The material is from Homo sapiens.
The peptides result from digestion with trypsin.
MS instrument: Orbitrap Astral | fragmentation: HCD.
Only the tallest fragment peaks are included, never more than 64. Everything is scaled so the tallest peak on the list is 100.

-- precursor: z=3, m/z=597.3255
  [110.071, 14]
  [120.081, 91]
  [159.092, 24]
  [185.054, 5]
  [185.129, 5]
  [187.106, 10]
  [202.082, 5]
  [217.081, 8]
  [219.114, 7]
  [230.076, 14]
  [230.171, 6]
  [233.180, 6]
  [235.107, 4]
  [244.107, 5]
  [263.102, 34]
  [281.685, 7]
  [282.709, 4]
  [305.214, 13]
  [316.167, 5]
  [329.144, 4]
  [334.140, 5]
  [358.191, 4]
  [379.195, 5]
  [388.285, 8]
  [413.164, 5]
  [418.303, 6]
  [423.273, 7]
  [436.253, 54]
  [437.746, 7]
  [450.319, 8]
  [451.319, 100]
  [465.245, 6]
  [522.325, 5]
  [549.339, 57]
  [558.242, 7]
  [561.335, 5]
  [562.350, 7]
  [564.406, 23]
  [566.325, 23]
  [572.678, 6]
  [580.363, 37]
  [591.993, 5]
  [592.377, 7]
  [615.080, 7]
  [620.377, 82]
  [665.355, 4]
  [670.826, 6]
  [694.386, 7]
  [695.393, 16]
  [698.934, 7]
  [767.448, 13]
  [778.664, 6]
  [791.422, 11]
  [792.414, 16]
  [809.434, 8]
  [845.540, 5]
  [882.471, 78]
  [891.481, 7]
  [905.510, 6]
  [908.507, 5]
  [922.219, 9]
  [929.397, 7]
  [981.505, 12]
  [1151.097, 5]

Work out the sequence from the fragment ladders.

The precursor at m/z 597.3255 with charge 3+ has a neutral mass of 1788.955 Da.

Starting from water plus a proton (19.018), the y series reads from the C-terminus:
y1 451.319: +432.301 = K(+304.21)
y2 580.363: +129.044 = E
y3 695.393: +115.030 = D
y4 809.434: +114.041 = N
y5 908.507: +99.073 = V
Intact peptide (MH+) less the final y ion: 881.45 = an unread stretch

b ladder, read from the N-terminal end, beginning with a proton (1.007):
b1 436.253: +435.246 = M with the terminal +304.21
b2 549.339: +113.086 = L/I
b3 620.377: +71.038 = A
b4 767.448: +147.071 = F
b5 882.471: +115.023 = D

The peptide that matches is [+304.2071]-MLAFDVNDEK[+304.2071], with a calculated mass of 1788.958 Da. These steps cannot tell L from I.

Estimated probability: 0.99
Assigned peaks: 120.081 is immonium F; 185.129 is int(LA); 202.082 is int(ND-CO); 219.114 is int(AF); 230.076 is int(ND); 235.107 is int(FD-CO); 263.102 is int(FD); 281.685 is y(2)-H2O(2+); 305.214 is tag ion; 329.144 is int(DVN); 334.140 is int(AFD); 436.253 is b(1); 451.319 is y(1); 549.339 is b(2); 562.350 is y(2)-H2O; 580.363 is y(2); 592.377 is a(3); 620.377 is b(3); 695.393 is y(3); 767.448 is b(4); 791.422 is y(4)-H2O; 792.414 is y(4)-NH3; 809.434 is y(4); 882.471 is b(5); 891.481 is y(5)-NH3; 908.507 is y(5)